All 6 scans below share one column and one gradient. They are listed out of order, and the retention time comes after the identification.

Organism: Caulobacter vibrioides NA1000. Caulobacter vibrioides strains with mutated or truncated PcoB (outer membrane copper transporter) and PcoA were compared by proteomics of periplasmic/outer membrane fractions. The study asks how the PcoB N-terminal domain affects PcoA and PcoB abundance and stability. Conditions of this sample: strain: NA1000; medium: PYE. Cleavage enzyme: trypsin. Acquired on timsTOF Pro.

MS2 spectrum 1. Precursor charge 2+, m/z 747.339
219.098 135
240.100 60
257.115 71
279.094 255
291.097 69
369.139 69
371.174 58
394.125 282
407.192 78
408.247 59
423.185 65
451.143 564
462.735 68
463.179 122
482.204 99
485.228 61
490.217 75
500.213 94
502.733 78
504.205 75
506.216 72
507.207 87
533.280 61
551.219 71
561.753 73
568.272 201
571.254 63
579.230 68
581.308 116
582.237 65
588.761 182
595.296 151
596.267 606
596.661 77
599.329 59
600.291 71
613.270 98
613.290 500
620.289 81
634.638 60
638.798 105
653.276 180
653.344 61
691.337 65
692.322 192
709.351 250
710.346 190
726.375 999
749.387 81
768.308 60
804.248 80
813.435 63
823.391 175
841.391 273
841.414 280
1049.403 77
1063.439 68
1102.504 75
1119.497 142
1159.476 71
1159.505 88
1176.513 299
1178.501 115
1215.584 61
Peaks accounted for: 219.098 [y2 +AE] | 490.217 [y5 +DGV] | 653.276 [y6 +Y] | 768.308 [y7 +D] | 500.213 [b4] | 613.290 [b5 +L] | 726.375 [b6 +I] | 841.414 [b7 +D] | 1119.497 [b9 +YD] | 1176.513 [b10 +G] | 240.100 [b2-NH3] | 482.204 [b4-H2O] | 596.267 [b5-NH3] | 709.351 [b6-NH3] | 823.391 [b7-H2O] | 1159.505 [b10-NH3] | 394.125 [internal-DYD] | 507.207 [internal-IDYD]
Sequences that fit: {"QQDQLIDYDGVAE": "high"}
Retention time: 33.8 min

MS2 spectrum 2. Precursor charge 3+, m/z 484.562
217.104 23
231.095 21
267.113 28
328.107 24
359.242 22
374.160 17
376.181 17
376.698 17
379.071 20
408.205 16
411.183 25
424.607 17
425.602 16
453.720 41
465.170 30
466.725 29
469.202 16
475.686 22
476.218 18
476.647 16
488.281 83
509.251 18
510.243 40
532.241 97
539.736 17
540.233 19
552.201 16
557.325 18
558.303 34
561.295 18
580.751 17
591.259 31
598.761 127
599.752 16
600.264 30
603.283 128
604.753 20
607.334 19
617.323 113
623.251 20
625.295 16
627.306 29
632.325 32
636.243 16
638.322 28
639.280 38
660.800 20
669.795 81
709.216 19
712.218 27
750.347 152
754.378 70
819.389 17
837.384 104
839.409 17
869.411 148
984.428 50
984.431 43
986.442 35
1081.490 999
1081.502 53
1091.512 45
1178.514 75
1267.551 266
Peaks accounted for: 488.281 [y4] | 617.323 [y5 +E] | 754.378 [y6 +H] | 869.411 [y7 +D] | 984.431 [y8 +D] | 1081.490 [y9 +P] | 598.761 [y10^2 +D] | 1267.551 [y11 +A] | 669.795 [y12^2 +A] | 532.241 [y9-H2O^2] | 1178.514 [y10-H2O] | 660.800 [y12-H2O^2] | 465.170 [internal-PDDH]
Sequences that fit: {"LAADPDDHEARLE": "high"}
Retention time: 20.3 min

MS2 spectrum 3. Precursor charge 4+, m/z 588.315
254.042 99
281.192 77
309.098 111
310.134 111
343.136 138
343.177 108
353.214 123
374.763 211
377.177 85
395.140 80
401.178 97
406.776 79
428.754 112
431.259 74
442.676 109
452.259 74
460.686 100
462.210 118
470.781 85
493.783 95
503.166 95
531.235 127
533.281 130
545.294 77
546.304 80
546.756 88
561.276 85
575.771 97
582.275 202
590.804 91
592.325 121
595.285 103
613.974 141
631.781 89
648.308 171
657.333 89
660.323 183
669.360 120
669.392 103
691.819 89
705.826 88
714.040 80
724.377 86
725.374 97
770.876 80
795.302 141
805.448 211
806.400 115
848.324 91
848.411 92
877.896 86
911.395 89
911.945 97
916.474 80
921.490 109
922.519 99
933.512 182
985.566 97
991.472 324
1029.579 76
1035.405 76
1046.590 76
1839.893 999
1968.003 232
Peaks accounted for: 431.259 [y4] | 545.294 [y5 +N] | 805.448 [y7 +IF] | 933.512 [y8 +Q] | 1046.590 [y9 +I] | 592.325 [y10^2 +H] | 669.360 [y12^2 +PG] | 806.400 [y14^2 +NC(cam)] | 1839.893 [y16 +PM] | 613.974 [y16^3] | 1968.003 [y17 +K] | 916.474 [y8-NH3] | 1029.579 [y9-NH3] | 911.945 [y16-NH3^2] | 533.281 [internal-PGHIQ]
Sequences that fit: {"VLAVKPMNC(cam)PGHIQIFNVGQK": "high"}
Retention time: 37.4 min

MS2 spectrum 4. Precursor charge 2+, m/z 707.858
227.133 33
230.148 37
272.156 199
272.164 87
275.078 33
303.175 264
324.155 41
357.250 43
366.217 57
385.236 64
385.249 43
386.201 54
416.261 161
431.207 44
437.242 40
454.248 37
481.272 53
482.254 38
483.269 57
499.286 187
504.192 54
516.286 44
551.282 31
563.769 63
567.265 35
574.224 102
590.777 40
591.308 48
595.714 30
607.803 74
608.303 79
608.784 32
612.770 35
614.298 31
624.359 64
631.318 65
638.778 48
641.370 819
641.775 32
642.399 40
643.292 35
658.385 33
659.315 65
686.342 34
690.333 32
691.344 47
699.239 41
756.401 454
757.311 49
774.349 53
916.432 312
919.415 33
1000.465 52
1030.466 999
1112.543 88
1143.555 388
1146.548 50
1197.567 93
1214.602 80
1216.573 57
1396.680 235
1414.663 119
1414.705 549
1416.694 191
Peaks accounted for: 303.175 [y3 +GAR] | 416.261 [y4 +L] | 641.370 [y6 +PQ] | 756.401 [y7 +D] | 916.432 [y8 +C(cam)] | 1030.466 [y9 +N] | 1143.555 [y10 +L] | 1214.602 [y11 +A] | 607.803 [y11^2] | 272.164 [b3 +SLA] | 385.249 [b4 +L] | 499.286 [b5 +N] | 659.315 [b6 +C(cam)] | 774.349 [b7 +D] | 1112.543 [b10 +PQL] | 624.359 [y6-NH3] | 563.769 [y10-NH3^2] | 1197.567 [y11-NH3] | 481.272 [b5-H2O] | 482.254 [b5-NH3] | 757.311 [b7-NH3] | 357.250 [a4] | 1414.705 [precursor] | 608.303 [y11^2 isotope]
Sequences that fit: {"SLALNC(cam)DPQLGAR": "high"}
Retention time: 28.5 min

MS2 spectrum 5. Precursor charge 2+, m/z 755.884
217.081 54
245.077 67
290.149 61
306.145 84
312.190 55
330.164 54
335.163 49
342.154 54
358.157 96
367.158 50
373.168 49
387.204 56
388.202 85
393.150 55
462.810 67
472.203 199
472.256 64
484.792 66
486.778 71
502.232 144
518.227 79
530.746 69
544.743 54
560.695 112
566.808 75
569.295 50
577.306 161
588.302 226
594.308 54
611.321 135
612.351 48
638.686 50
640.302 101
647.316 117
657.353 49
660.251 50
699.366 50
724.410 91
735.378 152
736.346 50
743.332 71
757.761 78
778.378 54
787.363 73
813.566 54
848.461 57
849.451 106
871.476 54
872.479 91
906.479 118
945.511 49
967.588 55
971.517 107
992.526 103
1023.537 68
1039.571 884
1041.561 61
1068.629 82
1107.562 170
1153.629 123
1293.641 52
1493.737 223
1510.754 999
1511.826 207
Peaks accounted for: 611.321 [y5] | 724.410 [y6 +L] | 871.476 [y7 +F] | 1039.571 [y9 +PA] | 1153.629 [y10 +N] | 577.306 [y10^2] | 245.077 [b2 +DQ(deam)] | 358.157 [b3 +I] | 472.203 [b4 +N] | 640.302 [b6 +PA] | 787.363 [b7 +F] | 594.308 [y5-NH3] | 217.081 [a2] | 330.164 [a3] | 1510.754 [precursor]
Sequences that fit: {"DQ(deam)INPAFLLDHAR": "fairly high"}
Retention time: 42.9 min

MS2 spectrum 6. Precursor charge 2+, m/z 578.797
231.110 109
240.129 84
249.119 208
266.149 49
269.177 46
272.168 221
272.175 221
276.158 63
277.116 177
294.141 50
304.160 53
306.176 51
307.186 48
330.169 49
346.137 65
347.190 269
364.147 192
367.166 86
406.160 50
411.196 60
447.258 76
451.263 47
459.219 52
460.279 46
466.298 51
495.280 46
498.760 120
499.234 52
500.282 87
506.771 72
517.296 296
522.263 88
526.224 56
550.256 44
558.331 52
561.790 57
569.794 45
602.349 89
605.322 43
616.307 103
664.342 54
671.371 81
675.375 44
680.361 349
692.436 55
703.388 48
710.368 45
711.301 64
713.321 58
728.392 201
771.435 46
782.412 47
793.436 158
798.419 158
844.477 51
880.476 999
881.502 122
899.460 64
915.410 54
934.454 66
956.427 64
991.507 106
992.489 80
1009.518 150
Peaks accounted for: 276.158 [y2 +EK] | 347.190 [y3 +A] | 460.279 [y4 +L] | 517.296 [y5 +G] | 680.361 [y6 +Y] | 793.436 [y7 +L] | 880.476 [y8 +S] | 1009.518 [y9 +E] | 277.116 [b2 +FE] | 364.147 [b3 +S] | 330.169 [y3-NH3] | 991.507 [y9-H2O] | 346.137 [b3-H2O] | 459.219 [b4-H2O] | 992.489 [b9-H2O] | 249.119 [a2] | 569.794 [precursor-H2O^2] | 447.258 [internal-LYGL]
Sequences that fit: {"FESLYGLAEK": "high"}
Retention time: 34.3 min